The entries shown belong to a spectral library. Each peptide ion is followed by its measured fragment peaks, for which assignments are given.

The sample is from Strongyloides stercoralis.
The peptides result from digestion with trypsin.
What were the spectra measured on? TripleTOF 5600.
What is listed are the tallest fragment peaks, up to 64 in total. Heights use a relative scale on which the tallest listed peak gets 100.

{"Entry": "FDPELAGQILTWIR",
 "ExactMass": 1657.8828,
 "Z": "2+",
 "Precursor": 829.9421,
 "masses": [120.078,129.101,175.125,199.106,227.095,227.108,244.126,340.185,340.208,342.137,411.228,455.214,456.265,474.280,474.300,553.278,575.304,575.327,575.346,596.311,602.288,673.306,673.327,688.397,688.427,699.432,709.375,753.394,801.346,801.457,801.504,801.525,802.472,858.374,858.417,866.428,929.525,929.557,929.583,946.530,969.557,971.459,971.506,986.560,986.587,986.612,986.636,1040.583,1057.594,1057.631,1057.676,1084.543,1170.661,1170.698,1171.728,1222.676,1299.709,1299.756,1299.796,1396.758,1396.797,1658.860,1658.903,2015.028],
 "heights": [5,5,6,9,8,26,6,22,5,5,13,8,5,12,6,6,6,9,15,5,19,15,14,18,20,7,5,6,5,4,16,12,6,4,6,5,5,8,7,5,7,5,9,67,68,29,6,5,45,62,12,7,10,40,11,4,9,8,7,6,100,21,21,4],
 "annotation": ["imm. F","","","","","","","","","","int(PELA)","int(DPEL)","","y3","","","","y4","","int(PELAGQ)","b5","","b6","","y5","","","","","","y6","","","","b8","","","y7","","","y8-17","","b9","","y8","","","y9-17","","y9","","","","y10","","","","y11","","","y12","","prec",""]}
ID confidence: 0.90